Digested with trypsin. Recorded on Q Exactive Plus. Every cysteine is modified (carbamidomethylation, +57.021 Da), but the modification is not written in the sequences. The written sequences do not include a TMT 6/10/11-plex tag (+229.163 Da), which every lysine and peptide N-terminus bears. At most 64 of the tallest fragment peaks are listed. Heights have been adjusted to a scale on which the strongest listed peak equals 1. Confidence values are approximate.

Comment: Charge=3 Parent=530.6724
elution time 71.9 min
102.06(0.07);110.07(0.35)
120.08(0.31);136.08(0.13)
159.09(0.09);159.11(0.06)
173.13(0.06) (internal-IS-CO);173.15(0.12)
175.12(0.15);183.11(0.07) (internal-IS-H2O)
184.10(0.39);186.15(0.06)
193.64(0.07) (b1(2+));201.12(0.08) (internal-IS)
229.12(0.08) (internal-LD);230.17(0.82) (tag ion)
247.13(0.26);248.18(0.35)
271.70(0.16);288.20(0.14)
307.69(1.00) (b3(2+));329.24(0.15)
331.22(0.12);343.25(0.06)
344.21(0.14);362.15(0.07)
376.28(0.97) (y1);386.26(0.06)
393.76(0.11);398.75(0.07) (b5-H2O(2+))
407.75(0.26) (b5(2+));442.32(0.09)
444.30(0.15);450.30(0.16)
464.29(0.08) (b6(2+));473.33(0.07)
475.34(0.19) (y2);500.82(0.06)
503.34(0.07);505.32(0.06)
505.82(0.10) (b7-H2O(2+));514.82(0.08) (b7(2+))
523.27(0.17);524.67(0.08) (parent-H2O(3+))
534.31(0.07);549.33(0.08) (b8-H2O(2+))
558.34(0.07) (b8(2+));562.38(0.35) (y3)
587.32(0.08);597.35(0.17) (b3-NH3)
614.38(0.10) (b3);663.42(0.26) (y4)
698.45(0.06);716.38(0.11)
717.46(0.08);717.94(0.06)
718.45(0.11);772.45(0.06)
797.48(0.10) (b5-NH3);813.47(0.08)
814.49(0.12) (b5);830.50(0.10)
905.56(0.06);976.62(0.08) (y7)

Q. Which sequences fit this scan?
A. RLDISLTSVK 99%